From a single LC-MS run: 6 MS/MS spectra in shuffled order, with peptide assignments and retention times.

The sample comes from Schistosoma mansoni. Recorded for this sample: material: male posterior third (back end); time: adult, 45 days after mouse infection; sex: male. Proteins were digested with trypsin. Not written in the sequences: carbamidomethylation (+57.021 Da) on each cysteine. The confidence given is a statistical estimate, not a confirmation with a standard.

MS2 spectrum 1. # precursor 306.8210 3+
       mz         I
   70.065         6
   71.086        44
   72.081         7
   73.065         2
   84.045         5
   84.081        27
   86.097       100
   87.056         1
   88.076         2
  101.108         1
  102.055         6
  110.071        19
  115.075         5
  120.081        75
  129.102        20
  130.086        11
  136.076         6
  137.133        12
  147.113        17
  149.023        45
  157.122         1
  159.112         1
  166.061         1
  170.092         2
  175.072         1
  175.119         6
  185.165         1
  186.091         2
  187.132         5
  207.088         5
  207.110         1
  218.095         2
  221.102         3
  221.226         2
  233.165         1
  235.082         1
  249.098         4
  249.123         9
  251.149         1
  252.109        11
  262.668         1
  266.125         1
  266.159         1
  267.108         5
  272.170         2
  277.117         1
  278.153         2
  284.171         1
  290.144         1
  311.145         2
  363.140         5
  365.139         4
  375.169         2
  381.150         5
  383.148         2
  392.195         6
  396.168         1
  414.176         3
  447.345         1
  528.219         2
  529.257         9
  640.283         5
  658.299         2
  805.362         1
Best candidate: IFEHNMK (prob. 99%)
Peak assignments:
immonium L/I	86.097
immonium F	120.081
immonium K-NH3	84.081
y1-H2O+	129.102
immonium H	110.071
y1+	147.113
HN internal	252.109
y1-NH3+	130.086
FE-CO internal	249.123
y4+	529.257
y3+	392.195
immonium E	102.055
EHN-H2O internal	363.140
immonium E-H2O	84.045
EH internal	267.108
EHN internal	381.150
y5-H2O+	640.283
EH-H2O internal	249.098
FEH internal	414.176
y2+	278.153
y5+	658.299
y3-NH3+	375.169
FEHN internal	528.219
HNM internal	383.148
immonium N	87.056
immonium K	101.108
y6+	805.362
FEH-H2O internal	396.168
FE internal	277.117
a2+	233.165
Recorded at 18.1 min

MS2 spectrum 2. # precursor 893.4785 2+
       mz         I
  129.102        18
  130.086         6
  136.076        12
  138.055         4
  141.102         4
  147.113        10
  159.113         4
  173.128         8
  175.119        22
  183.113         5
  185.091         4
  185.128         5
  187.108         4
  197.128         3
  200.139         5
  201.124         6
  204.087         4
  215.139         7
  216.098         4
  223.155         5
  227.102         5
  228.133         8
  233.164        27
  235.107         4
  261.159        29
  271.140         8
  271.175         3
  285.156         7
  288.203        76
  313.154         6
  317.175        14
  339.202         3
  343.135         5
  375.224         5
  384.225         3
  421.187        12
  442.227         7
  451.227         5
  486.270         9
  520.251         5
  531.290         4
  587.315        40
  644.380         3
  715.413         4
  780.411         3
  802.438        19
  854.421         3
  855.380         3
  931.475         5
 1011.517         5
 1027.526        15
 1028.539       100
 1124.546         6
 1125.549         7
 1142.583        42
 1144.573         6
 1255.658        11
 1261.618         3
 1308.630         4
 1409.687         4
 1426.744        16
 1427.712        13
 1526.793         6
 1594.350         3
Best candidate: IFVGNLNPESKPSDLR (prob. 99%)
Peak assignments:
y9+	1028.539
y2+	288.203
y10+	1142.583
y5+	587.315
b2+	261.159
a2+	233.164
y1+	175.119
y7+	802.438
y13+	1426.744
y11+	1255.658
NL internal	228.133
VGN internal	271.140
y10-NH3+	1125.549
GNL internal	285.156
PESK internal	442.227
PE internal	227.102
y8+	931.475
y9-NH3+	1011.517
NL-CO internal	200.139
b5+	531.290
PS internal	185.091
y13-NH3+	1409.687
y6+	715.413
y2-NH3+	271.175
b6+	644.380
VGNL internal	384.225
Recorded at 87.3 min

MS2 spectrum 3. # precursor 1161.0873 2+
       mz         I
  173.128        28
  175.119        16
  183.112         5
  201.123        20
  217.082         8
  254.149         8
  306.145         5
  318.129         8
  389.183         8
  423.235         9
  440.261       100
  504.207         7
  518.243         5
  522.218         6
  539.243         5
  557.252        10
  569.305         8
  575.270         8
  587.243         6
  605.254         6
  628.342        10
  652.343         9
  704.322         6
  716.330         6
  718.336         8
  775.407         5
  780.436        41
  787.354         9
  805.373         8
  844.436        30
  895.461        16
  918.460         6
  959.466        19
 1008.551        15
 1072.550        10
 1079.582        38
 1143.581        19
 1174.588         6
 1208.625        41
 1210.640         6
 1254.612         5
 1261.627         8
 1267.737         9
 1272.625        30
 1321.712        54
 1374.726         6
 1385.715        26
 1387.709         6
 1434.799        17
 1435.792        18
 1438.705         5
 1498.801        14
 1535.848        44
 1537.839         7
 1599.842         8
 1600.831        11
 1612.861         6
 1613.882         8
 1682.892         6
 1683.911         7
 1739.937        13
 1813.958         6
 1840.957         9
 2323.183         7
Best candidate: TVTDTGFTLLEALDKM(+15.99)EPPAR (prob. 99%)
Peak assignments:
y4+	440.261
y12-CH4SO+	1321.712
y14-CH4SO+	1535.848
y7-CH4SO+	780.436
y11-CH4SO+	1208.625
y10-CH4SO+	1079.582
y11+	1272.625
y7+	844.436
a2+	173.128
y12+	1385.715
b2+	201.123
y10+	1143.581
y8+	959.466
y13-CH4SO+ iso1	1435.792
y13-CH4SO+	1434.799
y8-CH4SO+	895.461
y1+	175.119
y9-CH4SO+	1008.551
y13+	1498.801
y16-CH4SO+	1739.937
y9+	1072.550
b6-H2O+	557.252
y6-CH4SO+	652.343
y4-NH3+	423.235
y14+	1599.842
TD internal	217.082
y5+	569.305
b6+	575.270
TDT internal	318.129
b8-H2O+	805.373
b7-H2O+	704.322
b9-H2O+	918.460
b2-H2O+	183.112
y11-H2O+	1254.612
TGF internal	306.145
b5+	518.243
Recorded at 156.7 min

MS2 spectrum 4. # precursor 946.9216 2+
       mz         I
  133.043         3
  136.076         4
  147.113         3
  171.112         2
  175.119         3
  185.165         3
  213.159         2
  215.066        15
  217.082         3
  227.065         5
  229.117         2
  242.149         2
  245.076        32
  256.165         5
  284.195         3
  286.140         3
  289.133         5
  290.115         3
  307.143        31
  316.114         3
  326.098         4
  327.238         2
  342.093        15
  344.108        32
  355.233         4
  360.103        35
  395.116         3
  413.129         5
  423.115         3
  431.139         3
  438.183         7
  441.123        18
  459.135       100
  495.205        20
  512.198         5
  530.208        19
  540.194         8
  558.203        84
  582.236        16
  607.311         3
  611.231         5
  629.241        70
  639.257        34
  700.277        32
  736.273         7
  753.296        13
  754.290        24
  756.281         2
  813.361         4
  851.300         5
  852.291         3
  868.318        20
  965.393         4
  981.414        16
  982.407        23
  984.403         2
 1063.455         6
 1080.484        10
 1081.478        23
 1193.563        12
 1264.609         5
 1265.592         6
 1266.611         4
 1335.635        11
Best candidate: (+42.01)-GDEDVAALVIDNGSGMCK (prob. 99%)
Peak assignments:
b4+	459.135
b5+	558.203
b6+	629.241
DED internal	360.103
y6+	639.257
b3+	344.108
DE internal	245.076
b7+	700.277
y2+	307.143
y4+	495.205
a5+	530.208
b4-H2O+	441.123
y5+	582.236
y9+	981.414
DED-H2O internal	342.093
b2+	215.066
y7+	753.296
y11+	1193.563
y13+	1335.635
y10+	1080.484
b5-H2O+	540.194
y7-NH3+	736.273
y3+	438.183
y10-NH3+	1063.455
b6-H2O+	611.231
AAL internal	256.165
y2-H2O+	289.133
DE-H2O internal	227.065
y8-NH3+	851.300
y12+	1264.609
VAAL internal	355.233
b8+	813.361
b3-H2O+	326.098
y1+	147.113
a3+	316.114
DE-CO internal	217.082
a4+	431.139
immonium C(cam)	133.043
DVA internal	286.140
LV-CO internal	185.165
y2-NH3+	290.115
ALV internal	284.195
ID internal	229.117
VAA internal	242.149
VA internal	171.112
LV internal	213.159
Recorded at 157.3 min

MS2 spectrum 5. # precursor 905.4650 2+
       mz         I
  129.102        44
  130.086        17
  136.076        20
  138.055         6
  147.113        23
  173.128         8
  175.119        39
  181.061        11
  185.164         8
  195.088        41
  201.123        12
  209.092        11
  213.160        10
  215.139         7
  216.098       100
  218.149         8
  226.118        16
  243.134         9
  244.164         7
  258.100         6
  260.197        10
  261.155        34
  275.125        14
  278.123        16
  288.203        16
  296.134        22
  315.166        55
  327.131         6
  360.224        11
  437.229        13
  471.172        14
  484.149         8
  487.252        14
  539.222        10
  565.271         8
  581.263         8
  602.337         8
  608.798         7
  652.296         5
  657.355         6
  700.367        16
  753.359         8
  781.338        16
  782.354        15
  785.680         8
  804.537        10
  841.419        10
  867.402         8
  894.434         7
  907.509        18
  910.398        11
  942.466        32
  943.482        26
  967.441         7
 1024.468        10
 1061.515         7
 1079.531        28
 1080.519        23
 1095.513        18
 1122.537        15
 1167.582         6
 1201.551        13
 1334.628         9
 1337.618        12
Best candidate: SQVLESEGHQIEIVNK (prob. 90%)
Peak assignments:
b2+	216.098
b3+	315.166
y1-H2O+	129.102
y2+	261.155
y1+	147.113
b10+	1095.513
y1-NH3+	130.086
b12+	1337.618
y3+	360.224
b9+	967.441
Recorded at 65.9 min

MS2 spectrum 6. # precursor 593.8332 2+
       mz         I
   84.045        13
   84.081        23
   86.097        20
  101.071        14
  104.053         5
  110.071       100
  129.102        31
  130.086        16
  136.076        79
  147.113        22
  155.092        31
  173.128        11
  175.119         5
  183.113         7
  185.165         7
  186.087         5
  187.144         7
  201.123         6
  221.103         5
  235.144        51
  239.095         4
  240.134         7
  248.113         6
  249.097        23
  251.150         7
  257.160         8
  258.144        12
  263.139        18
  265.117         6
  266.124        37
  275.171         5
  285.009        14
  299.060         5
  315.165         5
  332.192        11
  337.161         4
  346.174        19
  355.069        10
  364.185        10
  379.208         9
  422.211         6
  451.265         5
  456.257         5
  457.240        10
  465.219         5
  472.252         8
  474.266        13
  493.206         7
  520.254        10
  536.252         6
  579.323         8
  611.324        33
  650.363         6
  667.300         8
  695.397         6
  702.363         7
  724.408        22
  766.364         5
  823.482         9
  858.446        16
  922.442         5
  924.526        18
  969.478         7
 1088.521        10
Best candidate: VYTVIHQAQK (prob. 99%)
Peak assignments:
immonium H	110.071
immonium Y	136.076
a2+	235.144
HQ internal	266.124
y5+	611.324
y1-H2O+	129.102
immonium K-NH3	84.081
y1+	147.113
y6+	724.408
immonium L/I	86.097
b3-H2O+	346.174
y8+	924.526
b2+	263.139
y1-NH3+	130.086
immonium Q	101.071
immonium Q-NH3	84.045
y4+	474.266
y2-NH3+	258.144
TV-CO internal	173.128
b3+	364.185
y4-NH3+	457.240
y7+	823.482
IHQ internal	379.208
y2-H2O+	257.160
IH internal	251.150
TV-H2O internal	183.113
TV internal	201.123
YT internal	265.117
TVIH internal	451.265
y2+	275.171
HQAQ internal	465.219
y4-H2O+	456.257
HQA internal	337.161
Recorded at 21.9 min